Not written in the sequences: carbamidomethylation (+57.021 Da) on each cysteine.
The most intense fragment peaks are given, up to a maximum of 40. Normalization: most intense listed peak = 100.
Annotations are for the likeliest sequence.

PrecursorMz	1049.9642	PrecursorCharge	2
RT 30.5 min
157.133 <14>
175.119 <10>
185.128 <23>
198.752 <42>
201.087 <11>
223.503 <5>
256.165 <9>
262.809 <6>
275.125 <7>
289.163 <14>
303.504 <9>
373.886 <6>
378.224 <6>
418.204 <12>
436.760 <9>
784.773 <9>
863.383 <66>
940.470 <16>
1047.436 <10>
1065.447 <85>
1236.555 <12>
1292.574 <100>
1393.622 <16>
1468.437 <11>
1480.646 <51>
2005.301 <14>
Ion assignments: 175.119: y1+ | 289.163: y2+ | 418.204: y3+ | 863.383: y7+ | 1065.447: y9+ | 1292.574: y12+ | 1393.622: y13+ | 1480.646: y14+ | 185.128: b2+ | 256.165: b3+ | 1236.555: b13+ | 1047.436: y9-H2O+ | 157.133: a2+ | 201.087: int AE
Plausible peptides:
- AIAESM(+15.99)STGGLSDTNTEENR (0.99)
Modifications: oxidation on M6
Precursor mass error: +0.9 ppm
Intensity explained: 76%
Backbone bonds with an ion: 10 of 19
From protein: Putative importin-beta 3 (A0A3Q0KE26)
Order not shown by the fragments: A1-I2, E4-M6, G9-L11, S12-D13, T14-E17

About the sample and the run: The sample was taken from Schistosoma mansoni. For digestion, trypsin was used.